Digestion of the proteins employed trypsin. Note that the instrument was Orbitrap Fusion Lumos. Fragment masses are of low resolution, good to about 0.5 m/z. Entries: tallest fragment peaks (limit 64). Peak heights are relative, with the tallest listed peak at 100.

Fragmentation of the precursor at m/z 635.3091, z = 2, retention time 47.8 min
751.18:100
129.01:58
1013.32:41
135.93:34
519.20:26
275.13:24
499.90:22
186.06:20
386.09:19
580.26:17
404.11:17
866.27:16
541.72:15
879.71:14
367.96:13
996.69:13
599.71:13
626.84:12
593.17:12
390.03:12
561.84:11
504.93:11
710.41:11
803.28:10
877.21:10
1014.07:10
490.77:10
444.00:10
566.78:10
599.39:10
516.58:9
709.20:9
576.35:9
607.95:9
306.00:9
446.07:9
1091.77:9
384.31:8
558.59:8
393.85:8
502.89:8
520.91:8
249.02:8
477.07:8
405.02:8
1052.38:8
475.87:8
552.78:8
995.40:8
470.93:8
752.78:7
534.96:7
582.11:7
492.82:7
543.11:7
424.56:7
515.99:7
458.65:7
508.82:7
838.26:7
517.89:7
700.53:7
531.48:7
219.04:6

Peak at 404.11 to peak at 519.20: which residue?
A gap of 115.09 fits aspartate (D), residue mass 115.03.

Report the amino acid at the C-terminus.
K, that is, lysine.

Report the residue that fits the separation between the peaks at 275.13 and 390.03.
The interval measures 114.90 and matches aspartate (D), residue mass 115.03.

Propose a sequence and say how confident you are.
AGKFDPYTDGAK [99%]

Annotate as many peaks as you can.
129.01 b2, 135.93 Y immonium, 275.13 y3, 386.09 b4-H2O, 390.03 y4, 404.11 b4, 424.56 y8-H2O++, 519.20 b5, 599.71 y11++, 751.18 y7, 866.27 y8, 1013.32 y9, 1052.38 b10